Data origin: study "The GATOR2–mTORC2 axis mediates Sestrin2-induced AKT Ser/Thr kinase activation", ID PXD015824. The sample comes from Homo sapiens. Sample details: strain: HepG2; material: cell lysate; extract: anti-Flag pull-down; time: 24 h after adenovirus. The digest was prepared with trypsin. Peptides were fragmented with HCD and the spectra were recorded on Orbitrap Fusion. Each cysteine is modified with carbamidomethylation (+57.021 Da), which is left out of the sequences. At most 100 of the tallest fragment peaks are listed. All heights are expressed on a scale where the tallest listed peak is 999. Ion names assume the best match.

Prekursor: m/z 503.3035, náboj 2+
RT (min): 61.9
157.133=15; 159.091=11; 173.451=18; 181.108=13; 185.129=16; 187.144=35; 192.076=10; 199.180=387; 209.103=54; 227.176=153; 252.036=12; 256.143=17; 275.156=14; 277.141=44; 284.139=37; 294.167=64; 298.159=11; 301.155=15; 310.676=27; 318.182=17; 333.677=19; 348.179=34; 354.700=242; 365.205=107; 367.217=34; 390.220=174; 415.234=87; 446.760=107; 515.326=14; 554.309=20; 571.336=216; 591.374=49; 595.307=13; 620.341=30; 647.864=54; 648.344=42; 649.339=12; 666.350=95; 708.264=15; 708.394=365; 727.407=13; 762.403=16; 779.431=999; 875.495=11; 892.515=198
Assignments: 318.182 [y2 +WL]; 415.234 [y3 +P]; 571.336 [y4 +R]; 708.394 [y5 +H]; 354.700 [y5++]; 779.431 [y6 +A]; 390.220 [y6++]; 892.515 [y7 +L]; 446.760 [y7++]; 227.176 [b2 +LL]; 591.374 [b5 +AHR]; 554.309 [y4-NH3]; 762.403 [y6-NH3]; 875.495 [y7-NH3]; 199.180 [a2]; 157.133 [internal LA-CO]; 181.108 [internal AH-CO]; 185.129 [internal LA]; 209.103 [internal AH]; 256.143 [internal PW-CO]; 284.139 [internal PW]; 294.167 [internal HR]; 365.205 [internal AHR]; 159.091 [immonium W]
Candidate: LLAHRPWL
ID confidence: very strong, 99%
Elemental formula: C49H76N14O9 | Calculated monoisotopic mass: 1004.5920 Da | Mass error: +0.5 ppm | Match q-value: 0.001 | Neutral mass: 1004.592 Da | Specificity: one end was not made by the enzyme